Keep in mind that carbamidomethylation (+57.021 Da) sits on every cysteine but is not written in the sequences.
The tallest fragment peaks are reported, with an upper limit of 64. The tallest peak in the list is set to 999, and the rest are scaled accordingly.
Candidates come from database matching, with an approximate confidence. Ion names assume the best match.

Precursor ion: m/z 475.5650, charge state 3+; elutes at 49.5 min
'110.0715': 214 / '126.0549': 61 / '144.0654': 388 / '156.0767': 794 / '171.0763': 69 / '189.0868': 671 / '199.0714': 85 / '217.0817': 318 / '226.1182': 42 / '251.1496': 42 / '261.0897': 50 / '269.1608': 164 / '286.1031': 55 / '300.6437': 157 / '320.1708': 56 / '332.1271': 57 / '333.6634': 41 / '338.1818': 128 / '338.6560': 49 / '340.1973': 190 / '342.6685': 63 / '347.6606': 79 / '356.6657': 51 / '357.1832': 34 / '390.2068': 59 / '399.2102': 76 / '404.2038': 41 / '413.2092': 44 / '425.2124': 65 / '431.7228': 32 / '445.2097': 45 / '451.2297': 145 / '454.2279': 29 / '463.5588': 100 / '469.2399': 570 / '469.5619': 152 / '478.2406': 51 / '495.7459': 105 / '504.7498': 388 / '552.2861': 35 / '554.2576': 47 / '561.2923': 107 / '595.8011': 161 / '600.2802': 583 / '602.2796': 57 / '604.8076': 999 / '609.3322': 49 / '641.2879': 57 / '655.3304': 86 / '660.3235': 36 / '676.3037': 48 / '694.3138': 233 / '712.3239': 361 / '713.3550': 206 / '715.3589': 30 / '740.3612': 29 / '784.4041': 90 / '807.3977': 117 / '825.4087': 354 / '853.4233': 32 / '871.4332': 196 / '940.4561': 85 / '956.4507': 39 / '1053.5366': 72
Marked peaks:
  156.0767 y1+
  269.1608 y2+
  340.1973 y3+
  469.2399 y4+
  600.2802 y5+
  300.6437 y5++
  357.1832 y6++
  784.4041 y7+
  871.4332 y8+
  504.7498 y9++
  561.2923 y10++
  604.8076 y11++
  655.3304 y12++
  217.0817 b2+
  554.2576 b5+
  641.2879 b6+
  712.3239 b7+
  356.6657 b7++
  825.4087 b8+
  413.2092 b8++
  956.4507 b9+
  251.1496 y2-H2O+
  451.2297 y4-H2O+
  226.1182 y4-H2O++
  853.4233 y8-H2O+
  495.7459 y9-H2O++
  552.2861 y10-H2O++
  595.8011 y11-H2O++
  199.0714 b2-H2O+
  286.1031 b3-H2O+
  694.3138 b7-H2O+
  347.6606 b7-H2O++
  807.3977 b8-H2O+
  404.2038 b8-H2O++
  189.0868 a2+
  469.5619 parent-H2O+++
  261.0897 internal-ME
  320.1708 internal-SLH-H2O
  332.1271 internal-MEA
  338.1818 internal-SLH
  425.2124 internal-SLHS
  445.2097 internal-ALME
  110.0715 imm H
Match: DTSLHSALMEAIH
P(correct): 99%
Runners-up: n/a
Molecular formula: C60H97N17O21S
Theoretical neutral mass: 1423.6766 Da
Error: -2.4 ppm
Share of listed intensity explained: 83%
Bond coverage: 12 of 12
Taxon: Homo sapiens
Precursor neutral mass: 1423.673 Da
Order not shown by the fragments: none

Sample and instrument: The material is from Homo sapiens. MS2 fragmentation method: HCD.